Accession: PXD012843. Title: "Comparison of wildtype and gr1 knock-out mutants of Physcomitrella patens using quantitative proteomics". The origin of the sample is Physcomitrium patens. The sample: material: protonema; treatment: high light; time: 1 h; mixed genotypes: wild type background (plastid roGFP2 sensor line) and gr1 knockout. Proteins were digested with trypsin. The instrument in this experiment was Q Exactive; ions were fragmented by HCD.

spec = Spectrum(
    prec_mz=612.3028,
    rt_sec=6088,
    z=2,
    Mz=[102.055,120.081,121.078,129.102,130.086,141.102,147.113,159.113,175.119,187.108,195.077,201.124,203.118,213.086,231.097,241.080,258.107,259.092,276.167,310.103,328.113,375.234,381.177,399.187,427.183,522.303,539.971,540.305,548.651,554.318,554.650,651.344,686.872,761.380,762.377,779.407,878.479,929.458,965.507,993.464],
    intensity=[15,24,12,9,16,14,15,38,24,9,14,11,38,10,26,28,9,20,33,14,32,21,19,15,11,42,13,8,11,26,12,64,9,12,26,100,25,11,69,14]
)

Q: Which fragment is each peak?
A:
mz,ion
175.119,y1 +R
276.167,y2 +T
375.234,y3 +V
522.303,y4 +F
651.344,y5 +E
779.407,y6 +Q
878.479,y7 +V
965.507,y8 +S
259.092,b2 +EE
762.377,y6-NH3
241.080,b2-H2O
328.113,b3-H2O
427.183,b4-H2O
102.055,a1
231.097,a2
159.113,int(SV-CO)
187.108,int(SV)
201.124,int(VT)
258.107,int(QE)
120.081,Imm-F

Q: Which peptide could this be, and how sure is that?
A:
1) EESVQEFVTR: 0.99

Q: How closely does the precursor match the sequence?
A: The m/z should be 612.2988 in theory, so the error is +6.6 ppm.